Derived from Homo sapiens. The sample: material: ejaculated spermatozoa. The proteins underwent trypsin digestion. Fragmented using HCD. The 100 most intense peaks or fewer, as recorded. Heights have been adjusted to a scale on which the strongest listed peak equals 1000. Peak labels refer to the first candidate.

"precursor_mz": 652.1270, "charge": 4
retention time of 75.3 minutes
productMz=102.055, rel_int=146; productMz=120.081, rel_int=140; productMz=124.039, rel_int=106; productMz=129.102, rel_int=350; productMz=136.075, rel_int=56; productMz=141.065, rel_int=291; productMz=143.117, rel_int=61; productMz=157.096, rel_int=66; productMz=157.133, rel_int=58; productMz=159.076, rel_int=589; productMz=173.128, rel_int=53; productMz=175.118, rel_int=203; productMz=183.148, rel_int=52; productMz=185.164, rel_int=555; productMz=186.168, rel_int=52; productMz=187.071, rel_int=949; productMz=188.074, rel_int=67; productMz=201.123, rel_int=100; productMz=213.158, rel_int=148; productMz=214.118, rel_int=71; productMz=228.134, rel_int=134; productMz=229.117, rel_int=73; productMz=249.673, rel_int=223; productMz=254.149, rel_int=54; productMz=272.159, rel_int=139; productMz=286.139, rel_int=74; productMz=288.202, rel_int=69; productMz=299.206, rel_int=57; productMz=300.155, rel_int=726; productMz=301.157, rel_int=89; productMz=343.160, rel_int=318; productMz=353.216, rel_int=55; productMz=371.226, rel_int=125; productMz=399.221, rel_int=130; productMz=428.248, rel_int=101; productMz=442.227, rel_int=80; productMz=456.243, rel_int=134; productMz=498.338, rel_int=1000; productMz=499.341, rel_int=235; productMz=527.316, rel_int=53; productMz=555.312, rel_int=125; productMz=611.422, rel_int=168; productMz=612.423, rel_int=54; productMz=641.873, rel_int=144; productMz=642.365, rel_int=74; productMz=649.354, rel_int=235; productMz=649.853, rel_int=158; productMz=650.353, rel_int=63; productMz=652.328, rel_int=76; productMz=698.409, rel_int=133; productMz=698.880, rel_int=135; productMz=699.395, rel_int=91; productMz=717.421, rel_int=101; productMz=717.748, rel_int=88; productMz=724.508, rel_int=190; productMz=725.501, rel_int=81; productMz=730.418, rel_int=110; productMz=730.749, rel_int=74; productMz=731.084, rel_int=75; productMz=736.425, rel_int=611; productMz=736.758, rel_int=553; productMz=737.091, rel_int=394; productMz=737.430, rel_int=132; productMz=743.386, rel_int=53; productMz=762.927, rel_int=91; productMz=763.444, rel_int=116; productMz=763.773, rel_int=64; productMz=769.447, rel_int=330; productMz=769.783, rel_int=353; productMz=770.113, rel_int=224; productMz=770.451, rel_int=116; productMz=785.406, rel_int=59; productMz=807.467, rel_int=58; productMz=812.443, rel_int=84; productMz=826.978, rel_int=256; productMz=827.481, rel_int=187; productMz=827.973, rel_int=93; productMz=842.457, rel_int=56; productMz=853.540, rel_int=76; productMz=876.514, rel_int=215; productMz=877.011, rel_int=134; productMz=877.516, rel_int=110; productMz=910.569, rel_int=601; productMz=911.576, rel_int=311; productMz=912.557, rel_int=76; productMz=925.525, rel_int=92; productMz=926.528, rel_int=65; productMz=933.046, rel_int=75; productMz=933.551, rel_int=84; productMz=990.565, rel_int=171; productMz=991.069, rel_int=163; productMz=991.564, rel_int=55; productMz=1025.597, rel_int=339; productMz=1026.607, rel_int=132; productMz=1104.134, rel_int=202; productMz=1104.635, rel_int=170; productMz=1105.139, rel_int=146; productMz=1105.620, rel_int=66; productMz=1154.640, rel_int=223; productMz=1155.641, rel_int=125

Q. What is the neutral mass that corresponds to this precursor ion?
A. The calculation (m/z − 1.00728) × 4 returns 2604.479 Da.

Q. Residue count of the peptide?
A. Length: 24 residues.

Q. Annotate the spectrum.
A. 102.06 (imm E), 129.10 (internal VG-28), 157.10 (internal VG), 159.08 (a2), 175.12 (y1), 185.16 (internal LV-28), 186.17 (internal LV-28+i), 187.07 (b2), 188.07 (b2+i), 201.12 (internal LD-28), 213.16 (internal LV), 214.12 (internal VGG), 228.13 (internal GGL), 229.12 (internal LD), 249.67 (y4(2+)), 272.16 (a3), 286.14 (internal GLD), 288.20 (y2), 300.16 (b3), 301.16 (b3+i), 343.16 (internal GGLD), 371.23 (a4), 399.22 (b4), 428.25 (y11(3+)), 456.24 (b5), 498.34 (y4), 499.34 (y4+i), 611.42 (y5), 612.42 (y5+i), 641.87 (y11(2+)), 698.41 (y12(2+)), 717.42 (y19(3+)), 724.51 (y6), 736.43 (y20(3+)), 736.76 (y20(3+)+i), 737.09 (y20(3+)+2i), 737.43 (y20(3+)+3i), 762.93 (y13(2+)), 769.45 (y21(3+)), 769.78 (y21(3+)+i), 770.11 (y21(3+)+2i), 770.45 (y21(3+)+3i), 826.98 (y14(2+)), 827.48 (y14(2+)+i), 853.54 (y7), 876.51 (y15(2+)), 877.01 (y15(2+)+i), 877.52 (y15(2+)+2i), 910.57 (y8), 911.58 (y8+i), 933.05 (y16(2+)), 933.55 (y16(2+)+i), 990.57 (y17(2+)), 991.07 (y17(2+)+i), 991.56 (y17(2+)+2i), 1025.60 (y9), 1026.61 (y9+i), 1104.13 (y20(2+)), 1104.64 (y20(2+)+i), 1105.14 (y20(2+)+2i), 1154.64 (y10), 1155.64 (y10+i)

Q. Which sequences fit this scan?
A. GELVGGLDIVKELKEN(+0.98)GELLPILR (high)

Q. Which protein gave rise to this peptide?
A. Glutaredoxin-3 (GLRX3, O76003), residues 309 to 332.

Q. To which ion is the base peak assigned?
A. The peak at m/z 498.338 is the ion y4, which here means the last 4 residues (PILR), charge 1+.